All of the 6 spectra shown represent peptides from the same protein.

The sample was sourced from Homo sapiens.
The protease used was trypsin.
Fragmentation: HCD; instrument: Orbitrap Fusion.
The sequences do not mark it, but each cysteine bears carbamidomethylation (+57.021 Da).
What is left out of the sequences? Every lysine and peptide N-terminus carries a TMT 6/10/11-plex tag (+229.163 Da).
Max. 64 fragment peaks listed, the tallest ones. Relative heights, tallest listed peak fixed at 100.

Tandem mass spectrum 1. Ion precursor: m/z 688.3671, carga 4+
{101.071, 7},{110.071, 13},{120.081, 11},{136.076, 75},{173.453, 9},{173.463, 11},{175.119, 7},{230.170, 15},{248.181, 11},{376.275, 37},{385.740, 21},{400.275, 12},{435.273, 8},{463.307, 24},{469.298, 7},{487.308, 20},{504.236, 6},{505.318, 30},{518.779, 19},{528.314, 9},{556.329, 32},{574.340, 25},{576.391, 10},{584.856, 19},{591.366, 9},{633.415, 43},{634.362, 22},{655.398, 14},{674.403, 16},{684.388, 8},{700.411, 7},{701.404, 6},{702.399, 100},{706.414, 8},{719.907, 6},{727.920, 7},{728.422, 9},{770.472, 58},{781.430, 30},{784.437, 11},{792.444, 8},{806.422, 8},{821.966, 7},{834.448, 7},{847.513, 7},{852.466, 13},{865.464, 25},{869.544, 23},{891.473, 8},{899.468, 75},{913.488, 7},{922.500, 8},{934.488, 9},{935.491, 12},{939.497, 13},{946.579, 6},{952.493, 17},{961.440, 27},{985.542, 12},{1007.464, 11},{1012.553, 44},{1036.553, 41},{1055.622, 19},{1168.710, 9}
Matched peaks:
m/z 702.40: b5
m/z 136.08: immonium Y
m/z 770.47: y5
m/z 633.42: y4
m/z 376.28: y1
m/z 556.33: b4-18
m/z 574.34: b4
m/z 865.46: b6
m/z 463.31: y2
m/z 869.54: y6
m/z 385.74: y5(2+)
m/z 487.31: b3
m/z 1055.62: y7
m/z 584.86: y8(2+)
m/z 952.49: b7
m/z 674.40: a5
m/z 230.17: whole tag
m/z 110.07: immonium H
m/z 400.28: b2
m/z 576.39: y3
m/z 1168.71: y8
m/z 528.31: y7(2+)
m/z 934.49: b7-18
m/z 728.42: y10(2+) iso1
m/z 891.47: y13-17(2+)
m/z 435.27: y6(2+)
m/z 684.39: b5-18
m/z 792.44: y11(2+)
m/z 727.92: y10(2+)
m/z 469.30: b3-18
m/z 101.07: immonium Q
m/z 834.45: y12-17(2+)
Ranked matches:
  GISSQYSNTEER(+0.98)LWVHGLSK | 0.90

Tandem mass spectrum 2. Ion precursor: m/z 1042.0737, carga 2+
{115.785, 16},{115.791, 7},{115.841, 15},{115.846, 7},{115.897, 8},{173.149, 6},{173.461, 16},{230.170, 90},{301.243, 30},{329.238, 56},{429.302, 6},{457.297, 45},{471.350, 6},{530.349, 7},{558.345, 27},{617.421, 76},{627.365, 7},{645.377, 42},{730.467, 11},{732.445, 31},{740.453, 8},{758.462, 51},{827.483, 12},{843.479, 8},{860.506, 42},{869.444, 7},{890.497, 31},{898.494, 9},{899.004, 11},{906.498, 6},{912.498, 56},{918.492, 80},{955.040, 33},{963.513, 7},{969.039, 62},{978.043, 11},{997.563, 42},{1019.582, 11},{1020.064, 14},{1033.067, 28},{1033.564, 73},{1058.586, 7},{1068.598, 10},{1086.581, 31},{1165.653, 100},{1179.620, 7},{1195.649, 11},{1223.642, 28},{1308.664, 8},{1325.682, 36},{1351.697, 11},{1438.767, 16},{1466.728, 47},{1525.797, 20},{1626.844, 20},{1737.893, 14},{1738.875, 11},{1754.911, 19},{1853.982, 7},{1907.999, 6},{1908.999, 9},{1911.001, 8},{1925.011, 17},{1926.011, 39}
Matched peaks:
m/z 1165.65: y8
m/z 230.17: whole tag
m/z 918.49: b6
m/z 617.42: y3
m/z 1033.56: p-17(2+)
m/z 969.04: b13(2+)
m/z 329.24: b1
m/z 912.50: b12(2+)
m/z 758.46: b5
m/z 1466.73: b11
m/z 457.30: b2
m/z 997.56: y6
m/z 860.51: y5
m/z 645.38: b4
m/z 1325.68: y9
m/z 1086.58: b8
m/z 890.50: a6
m/z 732.45: y4
m/z 301.24: a1
m/z 1223.64: b9
m/z 1033.07: p-18(2+)
m/z 558.35: b3
m/z 1525.80: y11
m/z 1626.84: y12
m/z 1754.91: y13
m/z 1438.77: y10
m/z 1737.89: y13-17
m/z 730.47: a5
m/z 1195.65: a9
m/z 1351.70: b10
m/z 1068.60: y7
m/z 740.45: b5-18
m/z 1308.66: y9-17
m/z 843.48: y5-17
m/z 530.35: a3
m/z 627.37: b4-18
m/z 869.44: y13-17(2+)
m/z 1058.59: a8
m/z 906.50: internal PAHQDK
m/z 471.35: internal KL
m/z 429.30: a2
Ranked matches:
  VQTSLCPAHQDKLQ | 0.99

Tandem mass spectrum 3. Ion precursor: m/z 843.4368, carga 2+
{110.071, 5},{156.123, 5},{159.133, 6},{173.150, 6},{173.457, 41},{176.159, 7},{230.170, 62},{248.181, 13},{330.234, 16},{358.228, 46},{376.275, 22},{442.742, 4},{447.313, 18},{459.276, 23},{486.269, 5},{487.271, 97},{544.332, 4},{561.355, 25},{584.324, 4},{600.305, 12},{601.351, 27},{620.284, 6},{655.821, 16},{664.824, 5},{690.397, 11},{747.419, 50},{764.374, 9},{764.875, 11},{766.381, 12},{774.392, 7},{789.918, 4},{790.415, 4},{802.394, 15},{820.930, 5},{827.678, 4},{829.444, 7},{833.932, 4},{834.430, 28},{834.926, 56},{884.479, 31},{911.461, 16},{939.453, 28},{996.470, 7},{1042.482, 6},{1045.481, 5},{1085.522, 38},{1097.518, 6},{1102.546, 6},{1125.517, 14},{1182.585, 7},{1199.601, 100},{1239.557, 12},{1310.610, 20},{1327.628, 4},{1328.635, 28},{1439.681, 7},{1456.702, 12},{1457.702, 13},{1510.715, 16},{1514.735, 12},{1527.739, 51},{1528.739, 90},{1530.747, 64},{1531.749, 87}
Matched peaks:
m/z 1199.60: y8
m/z 487.27: b2
m/z 230.17: whole tag
m/z 834.93: p-17(2+)
m/z 747.42: y5
m/z 358.23: b1
m/z 1085.52: y7-17
m/z 884.48: y6
m/z 834.43: p-18(2+)
m/z 939.45: b5
m/z 1328.64: y9
m/z 561.36: y3
m/z 459.28: a2
m/z 376.28: y1
m/z 447.31: y2
m/z 911.46: a5
m/z 330.23: a1
m/z 655.82: y9-18(2+)
m/z 802.39: b4
m/z 1125.52: b7
m/z 600.31: y8(2+)
m/z 1239.56: b8
m/z 690.40: y4
m/z 996.47: b6
m/z 1097.52: a7
m/z 1102.55: y7
m/z 620.28: b8(2+)
m/z 110.07: immonium H
m/z 664.82: y9(2+)
m/z 584.32: b3
m/z 442.74: y6(2+)
m/z 544.33: y3-17
Ranked matches:
  QEPW(+31.99)HGENAK | 0.90

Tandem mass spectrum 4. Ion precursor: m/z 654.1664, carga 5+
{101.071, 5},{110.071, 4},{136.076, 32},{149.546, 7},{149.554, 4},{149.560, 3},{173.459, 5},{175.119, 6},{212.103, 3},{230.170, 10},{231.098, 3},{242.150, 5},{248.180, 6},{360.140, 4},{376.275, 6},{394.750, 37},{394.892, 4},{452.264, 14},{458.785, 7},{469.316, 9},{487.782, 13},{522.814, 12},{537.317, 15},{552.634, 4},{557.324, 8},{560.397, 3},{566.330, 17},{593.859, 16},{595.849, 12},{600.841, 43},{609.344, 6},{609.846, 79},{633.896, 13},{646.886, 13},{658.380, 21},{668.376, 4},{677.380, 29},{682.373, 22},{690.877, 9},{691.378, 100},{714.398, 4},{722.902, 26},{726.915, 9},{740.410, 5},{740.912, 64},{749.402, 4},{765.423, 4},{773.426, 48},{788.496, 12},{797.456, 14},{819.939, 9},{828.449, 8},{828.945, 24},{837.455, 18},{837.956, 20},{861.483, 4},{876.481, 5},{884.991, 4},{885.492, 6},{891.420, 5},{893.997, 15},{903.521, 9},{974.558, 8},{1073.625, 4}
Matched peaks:
m/z 691.38: b9(2+)
m/z 609.85: b8(2+)
m/z 740.91: b10(2+)
m/z 773.43: y11(2+)
m/z 600.84: b8-18(2+)
m/z 394.75: y4(2+)
m/z 136.08: immonium Y
m/z 722.90: y10(2+)
m/z 828.95: y12-17(2+)
m/z 682.37: b9-18(2+)
m/z 658.38: y9(2+)
m/z 837.96: y12(2+) iso1
m/z 837.46: y12(2+)
m/z 566.33: b7(2+)
m/z 593.86: y8(2+)
m/z 894.00: y13(2+)
m/z 537.32: y7(2+)
m/z 452.26: y5(2+)
m/z 797.46: b11(2+)
m/z 487.78: y6(2+)
m/z 522.81: b6(2+)
m/z 788.50: y4
m/z 230.17: whole tag
m/z 903.52: y5
m/z 557.32: b7-18(2+)
m/z 828.45: y12-18(2+)
m/z 974.56: y6
m/z 458.79: b5(2+)
m/z 885.49: y13-18(2+) iso1
m/z 175.12: y1
m/z 101.07: immonium Q
m/z 242.15: internal LQ
m/z 360.14: internal TEE
m/z 861.48: b12(2+)
m/z 1073.63: y7
m/z 884.99: y13-18(2+)
m/z 231.10: internal TE
Ranked matches:
  KQGGSQSSYVLQTEELVAN(+0.98)KQQR | 0.99

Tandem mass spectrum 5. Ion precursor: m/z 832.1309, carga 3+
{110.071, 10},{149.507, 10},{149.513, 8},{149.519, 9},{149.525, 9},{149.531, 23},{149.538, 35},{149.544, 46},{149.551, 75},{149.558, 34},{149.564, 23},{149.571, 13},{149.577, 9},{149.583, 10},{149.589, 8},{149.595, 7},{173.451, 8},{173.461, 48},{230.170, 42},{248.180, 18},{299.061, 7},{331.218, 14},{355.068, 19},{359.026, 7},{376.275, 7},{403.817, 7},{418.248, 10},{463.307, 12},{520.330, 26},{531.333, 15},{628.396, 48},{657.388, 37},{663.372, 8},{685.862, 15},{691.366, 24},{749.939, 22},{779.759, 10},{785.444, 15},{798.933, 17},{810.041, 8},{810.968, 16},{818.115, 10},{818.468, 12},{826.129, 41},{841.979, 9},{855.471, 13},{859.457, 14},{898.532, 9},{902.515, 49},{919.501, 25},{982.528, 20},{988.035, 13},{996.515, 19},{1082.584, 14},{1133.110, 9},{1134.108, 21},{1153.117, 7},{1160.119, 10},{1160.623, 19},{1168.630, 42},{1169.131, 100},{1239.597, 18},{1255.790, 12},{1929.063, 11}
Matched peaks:
m/z 902.52: y12(2+)
m/z 628.40: y7(2+)
m/z 230.17: whole tag
m/z 826.13: p-18(3+)
m/z 657.39: y4
m/z 520.33: y3
m/z 919.50: b12(2+)
m/z 691.37: b4
m/z 749.94: y9(2+)
m/z 982.53: y13(2+)
m/z 996.52: b7
m/z 1239.60: b9
m/z 798.93: b10(2+)
m/z 785.44: y5
m/z 531.33: b3
m/z 1082.58: y15(2+)
m/z 859.46: b6
m/z 331.22: b1
m/z 855.47: b11(2+)
m/z 988.04: b13(2+)
m/z 1255.79: y7
m/z 463.31: y2
m/z 818.47: y10(2+)
m/z 110.07: immonium H
m/z 418.25: b2
m/z 898.53: y6
m/z 663.37: a4
m/z 376.28: y1
Ranked matches:
  TSLCPAHQDKLQHGSK | 0.99

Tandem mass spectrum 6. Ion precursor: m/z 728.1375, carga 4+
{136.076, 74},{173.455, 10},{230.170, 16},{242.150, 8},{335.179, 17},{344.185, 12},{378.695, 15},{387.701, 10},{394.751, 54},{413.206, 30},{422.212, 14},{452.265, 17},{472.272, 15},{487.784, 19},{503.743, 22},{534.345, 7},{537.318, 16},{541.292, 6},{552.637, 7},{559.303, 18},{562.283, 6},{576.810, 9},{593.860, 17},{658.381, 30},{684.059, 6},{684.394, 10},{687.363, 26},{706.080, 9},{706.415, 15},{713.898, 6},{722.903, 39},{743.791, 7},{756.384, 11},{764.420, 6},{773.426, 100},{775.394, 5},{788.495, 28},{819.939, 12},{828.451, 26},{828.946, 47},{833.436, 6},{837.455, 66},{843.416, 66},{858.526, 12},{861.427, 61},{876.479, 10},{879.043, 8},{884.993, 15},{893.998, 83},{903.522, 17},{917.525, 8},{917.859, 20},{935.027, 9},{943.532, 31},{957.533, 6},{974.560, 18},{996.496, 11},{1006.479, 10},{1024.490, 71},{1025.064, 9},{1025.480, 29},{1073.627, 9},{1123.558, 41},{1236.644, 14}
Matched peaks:
m/z 773.43: y11(2+)
m/z 894.00: y13(2+)
m/z 136.08: immonium Y
m/z 1024.49: b8
m/z 837.46: y12(2+)
m/z 843.42: b7-18
m/z 861.43: b7
m/z 394.75: y4(2+)
m/z 828.95: y12-17(2+)
m/z 1123.56: b9
m/z 722.90: y10(2+)
m/z 943.53: y14(2+)
m/z 658.38: y9(2+)
m/z 788.50: y4
m/z 828.45: y12-18(2+)
m/z 687.36: b5
m/z 487.78: y6(2+)
m/z 974.56: y6
m/z 559.30: b4
m/z 452.27: y5(2+)
m/z 903.52: y5
m/z 593.86: y8(2+)
m/z 537.32: y7(2+)
m/z 230.17: whole tag
m/z 472.27: b3
m/z 884.99: y13-18(2+)
m/z 1236.64: b10
m/z 996.50: a8
m/z 756.38: b6-18
m/z 1006.48: b8-18
m/z 1025.06: y15(2+)
m/z 1073.63: y7
m/z 935.03: y14-17(2+)
m/z 242.15: internal LQ
m/z 541.29: b4-18
m/z 957.53: y6-17
m/z 764.42: y11-18(2+)
m/z 833.44: a7
m/z 713.90: y10-18(2+)
Ranked matches:
  QGGSQSSYVLQTEELVAN(+0.98)KQQR | 0.99

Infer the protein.
Semenogelin-1 (SEMG1, P04279).

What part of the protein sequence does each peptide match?
GISSQYSNTEERLWVHGLSK (154-173), KQGGSQSSYVLQTEELVANKQQR (186-208), QGGSQSSYVLQTEELVANKQQR (187-208), VQTSLCPAHQDKLQ (234-247), TSLCPAHQDKLQHGSK (236-251), QEPWHGENAK (395-404).

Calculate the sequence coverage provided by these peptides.
Coverage by residue: 71 of 462 (15%).